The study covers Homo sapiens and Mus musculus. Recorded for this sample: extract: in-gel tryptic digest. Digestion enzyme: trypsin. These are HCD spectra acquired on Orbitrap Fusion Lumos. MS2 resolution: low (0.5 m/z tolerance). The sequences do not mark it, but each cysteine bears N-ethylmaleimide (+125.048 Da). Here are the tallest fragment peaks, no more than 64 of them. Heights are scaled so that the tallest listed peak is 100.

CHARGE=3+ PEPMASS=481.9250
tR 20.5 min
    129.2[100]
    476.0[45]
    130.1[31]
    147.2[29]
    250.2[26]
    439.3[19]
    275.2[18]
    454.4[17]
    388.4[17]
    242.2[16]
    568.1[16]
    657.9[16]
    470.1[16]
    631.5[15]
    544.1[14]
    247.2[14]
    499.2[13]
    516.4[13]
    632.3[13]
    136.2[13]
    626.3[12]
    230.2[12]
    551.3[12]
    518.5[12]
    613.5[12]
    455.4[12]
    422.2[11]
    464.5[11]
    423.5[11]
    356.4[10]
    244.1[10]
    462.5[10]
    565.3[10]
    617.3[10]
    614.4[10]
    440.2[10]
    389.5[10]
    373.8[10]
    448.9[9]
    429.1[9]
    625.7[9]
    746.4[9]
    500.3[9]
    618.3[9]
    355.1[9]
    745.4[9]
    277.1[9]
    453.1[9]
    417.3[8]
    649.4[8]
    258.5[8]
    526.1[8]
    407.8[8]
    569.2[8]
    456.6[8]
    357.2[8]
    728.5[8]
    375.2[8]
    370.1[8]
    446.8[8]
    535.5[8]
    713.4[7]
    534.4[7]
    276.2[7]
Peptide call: (+42.01)-SSLEGPTILDIEK
Est. probability: 70%
Ions assigned: y1+ (147.2), y5+ (617.3), y12++ (657.9), b5+ (516.4), b6+ (613.5), y1-H2O+ (129.2), y6-NH3+ (713.4), p-H2O+++ (476.0)